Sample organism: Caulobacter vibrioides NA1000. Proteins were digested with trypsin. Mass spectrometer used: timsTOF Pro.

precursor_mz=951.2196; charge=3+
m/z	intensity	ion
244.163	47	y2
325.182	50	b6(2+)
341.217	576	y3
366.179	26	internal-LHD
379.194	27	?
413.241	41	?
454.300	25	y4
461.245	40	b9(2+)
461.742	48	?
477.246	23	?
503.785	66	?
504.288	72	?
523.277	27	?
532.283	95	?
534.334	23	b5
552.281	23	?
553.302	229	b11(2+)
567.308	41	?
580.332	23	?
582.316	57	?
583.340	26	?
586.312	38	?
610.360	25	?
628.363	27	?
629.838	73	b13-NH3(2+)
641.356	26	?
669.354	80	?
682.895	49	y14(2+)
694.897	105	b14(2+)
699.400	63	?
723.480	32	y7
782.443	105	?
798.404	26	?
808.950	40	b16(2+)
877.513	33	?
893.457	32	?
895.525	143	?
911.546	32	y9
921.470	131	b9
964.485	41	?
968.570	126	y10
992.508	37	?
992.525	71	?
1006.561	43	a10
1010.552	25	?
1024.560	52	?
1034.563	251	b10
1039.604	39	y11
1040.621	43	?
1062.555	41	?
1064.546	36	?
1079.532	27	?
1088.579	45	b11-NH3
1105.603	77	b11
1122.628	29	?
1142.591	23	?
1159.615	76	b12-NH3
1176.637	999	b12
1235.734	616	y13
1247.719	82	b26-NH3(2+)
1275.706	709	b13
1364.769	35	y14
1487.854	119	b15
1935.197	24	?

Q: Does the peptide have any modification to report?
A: No, there is none to report.

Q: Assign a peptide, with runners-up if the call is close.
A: IVALHDASNIAAVIVEPVAGSTGVLIPPK (prob. 99%)

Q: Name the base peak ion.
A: m/z 1176.637: b12, the first 12 residues (IVALHDASNIAA), charge 1+.

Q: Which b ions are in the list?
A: b5, b6, b9, b10, b11, b12, b13, b14, b15 and b16.

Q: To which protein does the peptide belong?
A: Omega-aminotransferase (aptA, Q9A3Q9), residues 204 to 232.

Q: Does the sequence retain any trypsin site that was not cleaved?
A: No site was missed.